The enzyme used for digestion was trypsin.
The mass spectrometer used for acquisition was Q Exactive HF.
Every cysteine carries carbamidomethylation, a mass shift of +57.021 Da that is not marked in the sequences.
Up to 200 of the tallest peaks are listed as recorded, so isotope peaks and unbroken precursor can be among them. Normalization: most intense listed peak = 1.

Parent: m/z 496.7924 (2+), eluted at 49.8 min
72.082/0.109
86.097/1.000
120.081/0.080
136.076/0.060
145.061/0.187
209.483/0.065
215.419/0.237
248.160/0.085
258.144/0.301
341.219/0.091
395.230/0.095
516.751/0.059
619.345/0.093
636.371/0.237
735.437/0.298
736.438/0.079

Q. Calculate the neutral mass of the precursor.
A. Take the m/z, subtract 1.00728, multiply what remains by 2, and you get 991.570 Da.

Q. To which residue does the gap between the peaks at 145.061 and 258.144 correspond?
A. The step is 113.083; leucine or isoleucine (L/I) has residue mass 113.084 and matches it.

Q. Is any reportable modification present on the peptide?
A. Negative.

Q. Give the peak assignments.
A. y2 +TK 248.160, y3 +F 395.230, y5 +QL 636.371, y6 +V 735.437, b2 +SG 145.061, b3 +L 258.144, y5-NH3 619.345, internal LVQ 341.219, immonium V 72.082, immonium L/I 86.097, immonium F 120.081, y6 13C 736.438

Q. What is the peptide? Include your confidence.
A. SGLVQLFTK
Confidence in the match: secure, 99%

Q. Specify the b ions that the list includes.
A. b2 and b3.